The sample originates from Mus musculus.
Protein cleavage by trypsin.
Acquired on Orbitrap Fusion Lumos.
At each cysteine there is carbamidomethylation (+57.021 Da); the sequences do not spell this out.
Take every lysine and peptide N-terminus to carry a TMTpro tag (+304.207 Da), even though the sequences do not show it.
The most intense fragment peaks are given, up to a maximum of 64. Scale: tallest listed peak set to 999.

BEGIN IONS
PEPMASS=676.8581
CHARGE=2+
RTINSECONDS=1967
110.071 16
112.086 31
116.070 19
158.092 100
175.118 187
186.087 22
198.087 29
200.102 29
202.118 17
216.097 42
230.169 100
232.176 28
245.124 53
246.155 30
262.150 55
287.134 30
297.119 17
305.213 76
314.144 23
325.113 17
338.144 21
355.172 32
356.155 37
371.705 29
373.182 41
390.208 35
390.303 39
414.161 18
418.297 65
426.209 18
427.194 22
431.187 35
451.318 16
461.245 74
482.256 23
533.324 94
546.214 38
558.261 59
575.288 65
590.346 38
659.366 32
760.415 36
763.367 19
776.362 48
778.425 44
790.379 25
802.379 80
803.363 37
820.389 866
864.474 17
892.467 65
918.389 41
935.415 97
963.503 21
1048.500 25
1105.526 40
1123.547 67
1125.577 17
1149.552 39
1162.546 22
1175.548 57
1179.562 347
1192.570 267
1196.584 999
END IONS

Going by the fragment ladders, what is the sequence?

The precursor ion (m/z 676.8581, charge 2+) has a neutral mass of 1351.702 Da.

From the C-terminus, the y series, with water plus one proton (19.018) as its origin:
y1 175.118: +156.100 = R
y2 262.150: +87.032 = S
y3 390.208: +128.058 = Q
y4 461.245: +71.037 = A
y5 575.288: +114.043 = N
y7 763.367: +188.079 = a mass that would fit G + M, or S + T
y8 820.389: +57.022 = G
y9 935.415: +115.026 = D
Spacing between the final y ion and MH+: 417.29 = L/I with the terminal +304.21

b ladder as read from the N-terminus, with a proton (1.007) as the base:
b1 418.297: +417.290 = L/I with the terminal +304.21
b2 533.324: +115.027 = D
b3 590.346: +57.022 = G
b5 778.425: +188.079 = a mass that would fit G + M, or S + T
b6 892.467: +114.042 = N
b7 963.503: +71.036 = A
Remainder from the last b ion to MH+ minus water: 371.20 = a stretch of undetermined residues

Putting the steps together: LDG<gap 188.079>NAQSR. This is not a full sequence. L is written for L/I.

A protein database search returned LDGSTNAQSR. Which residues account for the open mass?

188.079 Da is ST, whose residues add up to 188.080.
Peptide mass: 1351.702 Da (calculated).

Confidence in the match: 99%
Annotated peaks:
y(8)	820.389
y(1)	175.118
y(1)-NH3	158.092
y(9)	935.415
b(2)	533.324
y(8)-H2O	802.379
intact tag	305.213
y(4)	461.245
y(5)	575.288
b(1)	418.297
b(6)	892.467
y(5)-NH3	558.261
y(2)	262.150
y(2)-NH3	245.124
b(5)	778.425
int. TN	216.097
y(9)-NH3	918.389
y(3)-NH3	373.182
a(1)	390.303
b(3)	590.346
y(8)-NH3	803.363
b(5)-H2O	760.415
y(3)	390.208
b(4)-H2O	659.366
immonium R-NH3	112.086
int. TNA	287.134
int. TN-H2O	198.087
int. AQ	200.102
int. NAQ	314.144
int. NA	186.087
b(7)	963.503
y(7)	763.367
a(6)	864.474